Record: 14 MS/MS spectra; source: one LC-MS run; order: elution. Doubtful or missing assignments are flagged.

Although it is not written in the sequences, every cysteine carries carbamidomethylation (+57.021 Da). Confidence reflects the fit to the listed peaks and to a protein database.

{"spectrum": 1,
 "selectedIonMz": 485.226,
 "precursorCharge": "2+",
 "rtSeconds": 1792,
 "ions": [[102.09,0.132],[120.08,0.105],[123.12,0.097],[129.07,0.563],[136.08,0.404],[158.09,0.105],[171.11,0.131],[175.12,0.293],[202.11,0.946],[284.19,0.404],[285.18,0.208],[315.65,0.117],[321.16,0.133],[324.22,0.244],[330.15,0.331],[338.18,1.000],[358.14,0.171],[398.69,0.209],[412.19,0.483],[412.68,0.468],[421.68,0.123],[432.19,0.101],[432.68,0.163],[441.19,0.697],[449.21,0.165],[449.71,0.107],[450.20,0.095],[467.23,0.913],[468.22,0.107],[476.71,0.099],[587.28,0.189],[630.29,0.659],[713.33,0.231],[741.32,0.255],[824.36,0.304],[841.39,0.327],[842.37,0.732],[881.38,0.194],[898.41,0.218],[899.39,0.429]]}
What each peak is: y1 +R at 175.12 | y2 +Y at 338.18 | y3 +E at 467.23 | y4 +Y at 630.29 | y4++ at 315.65 | y5 +T[Dehydrated] at 713.33 | y6 +Q at 841.39 | y7 +G at 898.41 | y7++ at 449.71 | b2 +AG at 129.07 | y1-NH3 at 158.09 | y2-NH3 at 321.16 | y3-H2O at 449.21 | y3-NH3 at 450.20 | y6-NH3 at 824.36 | y6-H2O++ at 412.19 | y6-NH3++ at 412.68 | y7-NH3 at 881.38 | y7-NH3++ at 441.19 | p-NH3++ at 476.71 | int GQT[Dehydrated]Y at 432.19 | Y immonium at 136.08
Best candidate: AGQT[Dehydrated]YEYR [strong, 90%]
Explained intensity: 61%; Protein: Vitellogenin domain-containing protein (RvY_01091-1, A0A1D1UL60); Stretches of unproven order: none

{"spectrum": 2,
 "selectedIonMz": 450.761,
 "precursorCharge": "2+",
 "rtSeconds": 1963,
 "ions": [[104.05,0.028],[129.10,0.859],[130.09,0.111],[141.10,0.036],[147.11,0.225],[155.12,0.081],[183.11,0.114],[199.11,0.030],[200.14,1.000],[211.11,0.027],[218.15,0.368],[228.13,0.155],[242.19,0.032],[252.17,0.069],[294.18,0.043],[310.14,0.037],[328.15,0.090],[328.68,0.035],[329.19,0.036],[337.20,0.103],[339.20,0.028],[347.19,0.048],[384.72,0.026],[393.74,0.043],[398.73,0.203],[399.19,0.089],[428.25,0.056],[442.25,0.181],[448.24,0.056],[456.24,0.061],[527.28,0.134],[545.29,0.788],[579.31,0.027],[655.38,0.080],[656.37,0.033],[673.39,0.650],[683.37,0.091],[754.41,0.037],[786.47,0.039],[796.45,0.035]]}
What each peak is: y1 +K at 147.11 | y2 +A at 218.15 | y3 +E at 347.19 | y4 +T at 448.24 | y5 +P at 545.29 | y6 +K at 673.39 | y6++ at 337.20 | y7 +I at 786.47 | y7++ at 393.74 | b2 +NI at 228.13 | b6 at 683.37 | b7 +A at 754.41 | y1-H2O at 129.10 | y1-NH3 at 130.09 | y5-H2O at 527.28 | y6-H2O at 655.38 | y6-NH3++ at 328.68 | b2-NH3 at 211.11 | b3-NH3 at 339.20 | a2 at 200.14 | p-NH3++ at 442.25 | int PT at 199.11 | int IK at 242.19 | int PTE-H2O at 310.14 | int PTE at 328.15 | int PTEA at 399.19 | int KPTE at 456.24
Best candidate: NIKPTEAK [very strong, 99%]
Explained intensity: 87%; Protein: Vitellogenin (RvY_01073-1, A0A1D1UL42); Stretches of unproven order: none

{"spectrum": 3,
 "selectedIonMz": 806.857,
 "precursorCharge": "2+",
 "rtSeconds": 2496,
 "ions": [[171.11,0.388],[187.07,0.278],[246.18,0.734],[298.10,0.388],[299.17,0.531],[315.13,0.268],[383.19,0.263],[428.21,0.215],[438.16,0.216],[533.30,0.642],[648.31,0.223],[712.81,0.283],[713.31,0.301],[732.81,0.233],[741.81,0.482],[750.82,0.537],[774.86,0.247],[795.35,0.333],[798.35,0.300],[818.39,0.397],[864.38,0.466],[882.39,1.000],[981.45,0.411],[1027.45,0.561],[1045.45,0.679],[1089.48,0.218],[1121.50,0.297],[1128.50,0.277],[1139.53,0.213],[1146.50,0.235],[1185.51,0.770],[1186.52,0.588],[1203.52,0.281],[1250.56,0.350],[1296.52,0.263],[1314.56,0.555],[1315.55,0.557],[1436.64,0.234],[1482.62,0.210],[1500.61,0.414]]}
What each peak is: y2 +VK at 246.18 | y5 +GTE at 533.30 | y6 +D at 648.31 | y7 +M[Oxidation] at 795.35 | y8 +S at 882.39 | y9 +Y at 1045.45 | y10 +T[Dehydrated] at 1128.50 | y11 +G at 1185.51 | y12 +E at 1314.56 | b2 +IG at 171.11 | b3 +Q at 299.17 | b4 +E at 428.21 | y8-CH4SO at 818.39 | y8-H2O at 864.38 | y9-CH4SO at 981.45 | y9-H2O at 1027.45 | y11-CH4SO at 1121.50 | y12-CH4SO at 1250.56 | y13-H2O++ at 712.81 | y14-NH3 at 1482.62 | y14-NH3++ at 741.81 | p-CH4SO++ at 774.86 | p-NH3++ at 798.35 | int EG at 187.07 | int GQE at 315.13 | y13-H2O++ isotope at 713.31
Best candidate: IGQEGT[Dehydrated]YSM[Oxidation]DGTEVK [moderate, 70%]; IGQEGTYS[Dehydrated]M[Oxidation]DGTEVK [very weak, 10%]; anything else [very weak, 20%]
The peaks do not settle the modification site.
Protein: SAHS6 (RvY_02421-1, A0A1D1UJP0)

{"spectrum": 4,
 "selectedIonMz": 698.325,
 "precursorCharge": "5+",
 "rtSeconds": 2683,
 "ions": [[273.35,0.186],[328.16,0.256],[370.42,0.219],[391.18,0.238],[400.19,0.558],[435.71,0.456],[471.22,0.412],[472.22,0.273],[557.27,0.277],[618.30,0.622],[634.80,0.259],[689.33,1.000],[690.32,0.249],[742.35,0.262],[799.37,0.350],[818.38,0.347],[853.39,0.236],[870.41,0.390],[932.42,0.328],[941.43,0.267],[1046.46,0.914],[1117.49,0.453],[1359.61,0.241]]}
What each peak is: y6 at 618.30 | y7 +A at 689.33 | y8 +E at 818.38 | y9 +N at 932.42 | y10 +N at 1046.46 | y11 +A at 1117.49 | y13 +NQ at 1359.61 | b5 at 557.27 | b7 +GQ at 742.35 | b8 +G at 799.37 | b9 +A at 870.41 | b9-NH3 at 853.39 | int QAQ at 328.16
Best candidate: QTQAQGQGAAAGQAGAGGVGSSSSINQANNEANNGGTR at M+1 [strong, 90%]
Explained intensity: 65%; Protein: Uncharacterized protein (RvY_14963-1, A0A1D1W1H0); Stretches of unproven order: Q1-Q5, G6-Q7, A10-I25, N26-Q27, N33-R38

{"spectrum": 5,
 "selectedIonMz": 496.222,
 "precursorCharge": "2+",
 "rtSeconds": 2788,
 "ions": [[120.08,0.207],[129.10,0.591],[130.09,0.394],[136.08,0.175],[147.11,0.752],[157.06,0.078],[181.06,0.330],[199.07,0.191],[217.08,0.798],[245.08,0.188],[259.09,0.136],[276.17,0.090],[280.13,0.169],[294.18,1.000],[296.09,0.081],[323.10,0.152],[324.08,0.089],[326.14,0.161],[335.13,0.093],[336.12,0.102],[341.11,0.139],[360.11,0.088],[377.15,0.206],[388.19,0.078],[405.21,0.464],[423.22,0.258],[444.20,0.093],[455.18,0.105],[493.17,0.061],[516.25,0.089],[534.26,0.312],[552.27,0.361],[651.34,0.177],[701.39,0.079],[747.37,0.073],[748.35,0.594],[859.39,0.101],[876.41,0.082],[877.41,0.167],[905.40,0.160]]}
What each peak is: y1 +K at 147.11 | y2 +F at 294.18 | y3 +E at 423.22 | y4 +E at 552.27 | y5 +V at 651.34 | y7 +E[Dehydrated]N at 876.41 | b3 +DE[Dehydrated]N at 341.11 | y1-H2O at 129.10 | y1-NH3 at 130.09 | y2-H2O at 276.17 | y3-H2O at 405.21 | y4-H2O at 534.26 | y6-H2O at 747.37 | y6-NH3 at 748.35 | y7-NH3 at 859.39 | b3-H2O at 323.10 | b3-NH3 at 324.08 | a2 at 199.07 | int EE at 259.09 | F immonium at 120.08
Best candidate: DE[Dehydrated]NVEEFK [very weak, 25%]; D[Dehydrated]ENVEEFK [very weak, 15%]; anything else [weak, 60%]
The peaks do not settle the modification site.

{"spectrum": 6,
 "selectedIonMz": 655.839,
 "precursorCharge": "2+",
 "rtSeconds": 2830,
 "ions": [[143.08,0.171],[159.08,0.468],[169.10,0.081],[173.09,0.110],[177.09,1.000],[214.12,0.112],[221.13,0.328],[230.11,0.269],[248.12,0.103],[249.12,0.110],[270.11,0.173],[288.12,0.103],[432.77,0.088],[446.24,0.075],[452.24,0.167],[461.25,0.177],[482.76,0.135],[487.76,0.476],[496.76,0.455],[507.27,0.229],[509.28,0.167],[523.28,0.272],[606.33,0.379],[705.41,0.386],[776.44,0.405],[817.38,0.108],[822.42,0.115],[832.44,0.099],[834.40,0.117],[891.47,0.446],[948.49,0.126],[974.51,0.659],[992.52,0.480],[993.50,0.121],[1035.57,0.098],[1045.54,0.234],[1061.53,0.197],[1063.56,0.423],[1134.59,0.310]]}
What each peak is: y2 +SA at 177.09 | y3 +A at 248.12 | b2 +AA at 143.08 | b3 +A at 214.12 | b6 +VGH at 507.27 | b7 +V at 606.33 | b8 +V at 705.41 | b9 +A at 776.44 | b10 +D at 891.47 | b10++ at 446.24 | b11 +T at 992.52 | b11++ at 496.76 | b12 +A at 1063.56 | b13 +A at 1134.59 | y2-H2O at 159.08 | y3-H2O at 230.11 | b11-H2O at 974.51 | b11-H2O++ at 487.76 | b12-H2O at 1045.54 | b12-H2O++ at 523.28 | int TA at 173.09
Best candidate: AAAVGHVVADTAASA [very strong, 99%]
Explained intensity: 75%; Protein: LEA5 (RvY_18026-1, A0A1D1W653); Stretches of unproven order: V4-H6, S14-A15

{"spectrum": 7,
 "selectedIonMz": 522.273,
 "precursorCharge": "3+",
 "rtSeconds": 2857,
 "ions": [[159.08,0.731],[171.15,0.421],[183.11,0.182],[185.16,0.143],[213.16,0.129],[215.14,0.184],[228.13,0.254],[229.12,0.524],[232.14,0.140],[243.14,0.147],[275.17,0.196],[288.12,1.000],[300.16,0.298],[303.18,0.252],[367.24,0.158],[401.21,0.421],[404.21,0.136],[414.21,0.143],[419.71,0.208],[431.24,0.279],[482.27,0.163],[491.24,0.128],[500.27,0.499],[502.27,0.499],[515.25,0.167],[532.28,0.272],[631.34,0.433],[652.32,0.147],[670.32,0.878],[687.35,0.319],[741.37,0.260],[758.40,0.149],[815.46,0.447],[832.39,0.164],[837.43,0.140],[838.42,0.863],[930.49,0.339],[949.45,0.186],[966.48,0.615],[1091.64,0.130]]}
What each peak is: none made
Best candidate: unknown

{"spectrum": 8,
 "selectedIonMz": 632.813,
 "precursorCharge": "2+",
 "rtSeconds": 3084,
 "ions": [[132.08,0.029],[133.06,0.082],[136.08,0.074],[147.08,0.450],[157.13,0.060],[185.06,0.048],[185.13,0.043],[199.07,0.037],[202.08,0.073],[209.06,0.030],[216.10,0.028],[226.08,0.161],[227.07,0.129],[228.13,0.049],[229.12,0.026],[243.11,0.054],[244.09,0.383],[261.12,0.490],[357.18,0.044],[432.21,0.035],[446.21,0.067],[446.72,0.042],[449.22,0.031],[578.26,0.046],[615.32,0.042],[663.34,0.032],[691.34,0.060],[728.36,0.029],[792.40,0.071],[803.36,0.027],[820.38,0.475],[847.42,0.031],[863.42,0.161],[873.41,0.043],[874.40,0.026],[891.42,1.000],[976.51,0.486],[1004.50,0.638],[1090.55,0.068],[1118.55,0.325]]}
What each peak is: y1 +Q at 147.08 | y2 +N at 261.12 | b3 +YER at 449.22 | b4 +E at 578.26 | b5 +L at 691.34 | b6 +E at 820.38 | b7 +A at 891.42 | b8 +I at 1004.50 | b9 +N at 1118.55 | y2-H2O at 243.11 | y2-NH3 at 244.09 | y3-NH3 at 357.18 | b6-NH3 at 803.36 | b7-H2O at 873.41 | a5 at 663.34 | a7 at 863.42 | a8 at 976.51 | a9 at 1090.55 | int AI-CO at 157.13 | int AI at 185.13 | int IN at 228.13 | Y immonium at 136.08
Best candidate: YERELEAINQ [very strong, 99%]
Explained intensity: 84%; Protein: CAHS8 (RvY_03957-1, A0A1D1UQN2); Stretches of unproven order: Y1-R3

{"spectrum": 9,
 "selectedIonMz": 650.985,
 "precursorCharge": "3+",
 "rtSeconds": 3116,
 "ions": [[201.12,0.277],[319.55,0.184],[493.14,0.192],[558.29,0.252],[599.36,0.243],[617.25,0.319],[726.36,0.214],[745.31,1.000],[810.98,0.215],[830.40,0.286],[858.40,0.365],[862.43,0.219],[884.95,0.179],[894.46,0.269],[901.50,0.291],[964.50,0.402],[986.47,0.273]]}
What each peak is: y5 at 599.36 | y8 +AFM[Oxidation] at 964.50 | b5 at 617.25 | b6 +Q at 745.31 | b7 +L at 858.40 | b8 +Q at 986.47 | a7 at 830.40
Best candidate: TERDDQLQAFM[Oxidation]TTHIK at M+1 [strong, 90%]
Explained intensity: 56%; Protein: Vitellogenin domain-containing protein (RvY_01091-1, A0A1D1UL60); Stretches of unproven order: T1-D5, A9-M11, T12-K16

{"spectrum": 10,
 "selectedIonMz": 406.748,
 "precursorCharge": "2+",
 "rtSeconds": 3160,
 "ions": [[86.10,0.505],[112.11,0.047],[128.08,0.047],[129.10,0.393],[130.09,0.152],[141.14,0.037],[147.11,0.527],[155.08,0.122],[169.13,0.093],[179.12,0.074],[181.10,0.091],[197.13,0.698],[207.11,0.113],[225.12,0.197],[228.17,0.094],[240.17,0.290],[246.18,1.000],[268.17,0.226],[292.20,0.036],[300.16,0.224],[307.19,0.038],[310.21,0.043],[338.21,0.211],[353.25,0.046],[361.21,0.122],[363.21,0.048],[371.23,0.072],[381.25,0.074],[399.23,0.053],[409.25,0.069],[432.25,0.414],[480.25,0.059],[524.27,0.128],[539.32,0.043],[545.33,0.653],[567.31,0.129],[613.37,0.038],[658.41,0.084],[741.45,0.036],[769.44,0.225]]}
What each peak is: y1 +K at 147.11 | y2 +V at 246.18 | y3 +D at 361.21 | y4 +A at 432.25 | y5 +L at 545.33 | y6 +L at 658.41 | y7 +T[Dehydrated] at 741.45 | y7++ at 371.23 | b2 +AT[Dehydrated] at 155.08 | b3 +L at 268.17 | b4 +L at 381.25 | b6 +AD at 567.31 | y1-H2O at 129.10 | y1-NH3 at 130.09 | y2-H2O at 228.17 | a3 at 240.17 | a4 at 353.25 | a6 at 539.32 | int T[Dehydrated]L-CO at 169.13 | int T[Dehydrated]L-H2O at 179.12 | int T[Dehydrated]L at 197.13 | int T[Dehydrated]LL-H2O at 292.20 | int LAD at 300.16 | int T[Dehydrated]LL at 310.21 | int LADV at 399.23 | L/I immonium at 86.10
Best candidate: AT[Dehydrated]LLADVK [strong, 90%]
Explained intensity: 82%; Protein: Vitellogenin (RvY_01073-1, A0A1D1UL42); Stretches of unproven order: none

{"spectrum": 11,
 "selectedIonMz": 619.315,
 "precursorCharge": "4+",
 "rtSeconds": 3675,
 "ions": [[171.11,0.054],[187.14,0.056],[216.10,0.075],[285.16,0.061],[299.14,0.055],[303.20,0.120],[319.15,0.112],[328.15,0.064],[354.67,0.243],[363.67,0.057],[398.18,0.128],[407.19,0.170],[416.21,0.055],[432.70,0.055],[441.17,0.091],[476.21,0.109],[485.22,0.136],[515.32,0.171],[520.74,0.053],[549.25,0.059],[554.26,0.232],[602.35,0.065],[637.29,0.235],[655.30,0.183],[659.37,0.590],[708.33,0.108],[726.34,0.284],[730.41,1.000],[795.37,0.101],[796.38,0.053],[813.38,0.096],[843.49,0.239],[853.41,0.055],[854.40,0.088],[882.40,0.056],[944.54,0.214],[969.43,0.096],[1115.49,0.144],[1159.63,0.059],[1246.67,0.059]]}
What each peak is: y3 +GVK at 303.20 | y5 +P[Oxidation]V at 515.32 | y6 +S at 602.35 | y7 +G at 659.37 | y8 +A at 730.41 | y9 +I at 843.49 | y10 +T at 944.54 | y12 +SQ at 1159.63 | y13 +S at 1246.67 | b4 at 441.17 | b5 +L at 554.26 | b6 +T at 655.30 | b6++ at 328.15 | b7 +A at 726.34 | b7++ at 363.67 | b8 +S at 813.38 | b8++ at 407.19 | b12 at 1115.49 | b6-H2O at 637.29 | b6-H2O++ at 319.15 | b7-H2O at 708.33 | b7-H2O++ at 354.67 | b8-H2O at 795.37 | b8-H2O++ at 398.18 | b9-H2O at 882.40 | b10-H2O at 969.43 | b10-H2O++ at 485.22 | b11-H2O++ at 520.74 | b12-H2O++ at 549.25 | int GL at 171.11 | int SQ at 216.10 | int LSSQ at 416.21
Best candidate: HSTDLTASSSAGLSSQTIAGSP[Oxidation]VGVK [moderate, 75%]; anything else [very weak, 25%]

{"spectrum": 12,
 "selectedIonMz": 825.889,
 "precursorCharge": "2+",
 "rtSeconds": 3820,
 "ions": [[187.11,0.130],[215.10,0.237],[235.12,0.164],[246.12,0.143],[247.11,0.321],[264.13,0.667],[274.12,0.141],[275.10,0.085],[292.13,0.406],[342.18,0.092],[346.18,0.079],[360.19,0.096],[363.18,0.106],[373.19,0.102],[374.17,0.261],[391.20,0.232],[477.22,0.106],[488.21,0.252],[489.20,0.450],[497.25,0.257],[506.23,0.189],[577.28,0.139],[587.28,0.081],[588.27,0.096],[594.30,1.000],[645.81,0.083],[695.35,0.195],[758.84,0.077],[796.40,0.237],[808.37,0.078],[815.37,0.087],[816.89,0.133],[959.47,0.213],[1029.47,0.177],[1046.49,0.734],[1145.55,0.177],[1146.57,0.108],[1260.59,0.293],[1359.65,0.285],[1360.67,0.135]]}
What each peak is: y3 +QNV at 360.19 | y4 +H at 497.25 | y5 +P at 594.30 | y6 +T at 695.35 | y7 +T at 796.40 | y8 +Y at 959.47 | y9 +S at 1046.49 | y10 +V at 1145.55 | y11 +D at 1260.59 | y12 +V at 1359.65 | b2 +QY at 292.13 | b3 +V at 391.20 | b4 +D at 506.23 | y2-NH3 at 215.10 | y3-H2O at 342.18 | y5-NH3 at 577.28 | y9-NH3 at 1029.47 | b2-H2O at 274.12 | b2-NH3 at 275.10 | b3-H2O at 373.19 | b3-NH3 at 374.17 | b4-H2O at 488.21 | b4-NH3 at 489.20 | b5-H2O at 587.28 | b5-NH3 at 588.27 | b13-NH3++ at 758.84 | a2 at 264.13 | p-H2O++ at 816.89 | int VS at 187.11 | int PH at 235.12 | int PHQ at 363.18 | int PHQN at 477.22
Best candidate: QYVDVSYTTPHQNV [very strong, 99%]
Explained intensity: 88%; Protein: Vitellogenin (RvY_01073-1, A0A1D1UL42); Stretches of unproven order: Q1-Y2, Q12-V14

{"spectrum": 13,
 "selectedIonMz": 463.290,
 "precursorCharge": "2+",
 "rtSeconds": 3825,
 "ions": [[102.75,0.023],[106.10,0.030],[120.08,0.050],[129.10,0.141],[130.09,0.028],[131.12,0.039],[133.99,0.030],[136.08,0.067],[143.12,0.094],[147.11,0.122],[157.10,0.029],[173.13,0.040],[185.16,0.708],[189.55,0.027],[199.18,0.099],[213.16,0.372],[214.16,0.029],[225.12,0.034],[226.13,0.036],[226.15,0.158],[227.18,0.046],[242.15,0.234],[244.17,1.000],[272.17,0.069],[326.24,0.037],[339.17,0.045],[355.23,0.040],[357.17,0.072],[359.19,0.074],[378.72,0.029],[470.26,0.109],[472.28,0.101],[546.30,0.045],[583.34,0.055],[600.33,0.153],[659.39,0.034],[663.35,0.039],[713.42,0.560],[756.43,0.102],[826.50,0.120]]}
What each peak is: y1 +K at 147.11 | y2 +P at 244.17 | y3 +D at 359.19 | y4 +I at 472.28 | y5 +Q at 600.33 | y6 +L at 713.42 | y7 +L at 826.50 | b2 +VL at 213.16 | b3 +L at 326.24 | y1-H2O at 129.10 | y1-NH3 at 130.09 | y2-H2O at 226.15 | a2 at 185.16 | int LL-CO at 199.18 | int LL at 227.18 | int LQ at 242.15 | int LLQ at 355.23 | int QID at 357.17 | int LQID at 470.26
Best candidate: VLLQIDPK [very strong, 99%]
Explained intensity: 82%; Protein: Vitellogenin domain-containing protein (RvY_01091-1, A0A1D1UL60); Stretches of unproven order: none

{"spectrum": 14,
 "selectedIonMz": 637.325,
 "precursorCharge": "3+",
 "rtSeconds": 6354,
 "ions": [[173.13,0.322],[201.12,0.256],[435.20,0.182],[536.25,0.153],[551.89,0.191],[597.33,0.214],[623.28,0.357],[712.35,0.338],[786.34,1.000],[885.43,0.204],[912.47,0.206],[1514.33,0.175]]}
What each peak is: y3 +P[Oxidation]M[Oxidation]R at 435.20 | y4 +T at 536.25 | y5 +S at 623.28 | y6 +Y at 786.34 | y7 +V at 885.43 | b2 +LS at 201.12 | b9 at 912.47 | a2 at 173.13
Best candidate: LSPTGELVDIVYSTP[Oxidation]M[Oxidation]R [weak, 40%]; anything else [weak, 60%]

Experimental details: Species listed for the study: Ramazzottius varieornatus and Hypsibius exemplaris. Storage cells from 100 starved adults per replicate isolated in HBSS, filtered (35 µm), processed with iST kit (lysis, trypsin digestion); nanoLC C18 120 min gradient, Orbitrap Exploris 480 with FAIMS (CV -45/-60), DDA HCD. Sample conditions: material: storage cells; treatment: starved 48 h. Proteolytic enzyme: trypsin. Setup: Orbitrap Exploris 480, HCD.